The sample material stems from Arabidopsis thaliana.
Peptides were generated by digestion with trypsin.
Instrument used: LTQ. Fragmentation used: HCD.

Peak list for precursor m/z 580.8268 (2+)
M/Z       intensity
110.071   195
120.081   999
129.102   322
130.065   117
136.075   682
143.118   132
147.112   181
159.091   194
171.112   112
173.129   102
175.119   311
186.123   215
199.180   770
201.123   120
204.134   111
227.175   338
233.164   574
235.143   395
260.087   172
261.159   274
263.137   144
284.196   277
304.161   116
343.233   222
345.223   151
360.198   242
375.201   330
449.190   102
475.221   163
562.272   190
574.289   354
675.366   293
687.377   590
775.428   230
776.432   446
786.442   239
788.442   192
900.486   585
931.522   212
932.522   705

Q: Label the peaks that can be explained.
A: Imm-F = 120.081; y1 = 175.119; a2 = 233.164; b2 = 261.159; y3 = 360.198; b3 = 375.201; y4 = 475.221; y5 = 574.289; y6 = 687.377; y7 = 786.442; y8 = 900.486

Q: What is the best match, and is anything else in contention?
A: FLNVLVDANR
Assignment confidence: almost certain

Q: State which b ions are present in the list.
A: b2 and b3.